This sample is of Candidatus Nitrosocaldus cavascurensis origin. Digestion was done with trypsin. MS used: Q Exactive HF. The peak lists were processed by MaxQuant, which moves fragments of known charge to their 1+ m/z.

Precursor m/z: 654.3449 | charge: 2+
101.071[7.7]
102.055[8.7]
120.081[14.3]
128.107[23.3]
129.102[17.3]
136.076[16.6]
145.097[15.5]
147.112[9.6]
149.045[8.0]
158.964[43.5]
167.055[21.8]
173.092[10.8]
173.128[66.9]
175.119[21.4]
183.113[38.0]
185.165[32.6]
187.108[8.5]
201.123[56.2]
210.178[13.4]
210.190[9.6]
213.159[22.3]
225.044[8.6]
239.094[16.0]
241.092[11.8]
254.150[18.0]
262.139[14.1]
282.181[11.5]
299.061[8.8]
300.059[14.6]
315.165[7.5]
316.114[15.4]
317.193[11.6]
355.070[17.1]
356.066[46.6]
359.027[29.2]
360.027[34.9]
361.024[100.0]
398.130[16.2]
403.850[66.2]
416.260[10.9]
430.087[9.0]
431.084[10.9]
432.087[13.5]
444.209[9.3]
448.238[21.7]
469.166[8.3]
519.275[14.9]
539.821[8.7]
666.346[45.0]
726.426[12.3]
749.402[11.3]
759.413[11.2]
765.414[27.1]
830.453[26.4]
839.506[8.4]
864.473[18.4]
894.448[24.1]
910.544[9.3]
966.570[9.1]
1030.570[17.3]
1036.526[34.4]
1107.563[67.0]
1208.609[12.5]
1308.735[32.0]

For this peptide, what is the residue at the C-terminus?
K = lysine.

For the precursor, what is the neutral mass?
Mass (neutral) 1306.675 Da, computed as (m/z − 1.00728) × 2.

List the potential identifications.
VTAGDVVFASVDK (confidence 0.99)

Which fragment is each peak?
[(147.112, "y(1)"), (262.139, "y(2)"), (448.238, "y(4)"), (519.275, "y(5)"), (666.346, "y(6)"), (765.414, "y(7)"), (864.473, "y(8)"), (1036.526, "y(10)"), (1107.563, "y(11)"), (1208.609, "y(12)"), (201.123, "b(2)"), (444.209, "b(5)"), (129.102, "y(1)-H2O"), (183.113, "b(2)-H2O"), (254.150, "b(3)-H2O"), (173.128, "a(2)"), (120.081, "immonium F")]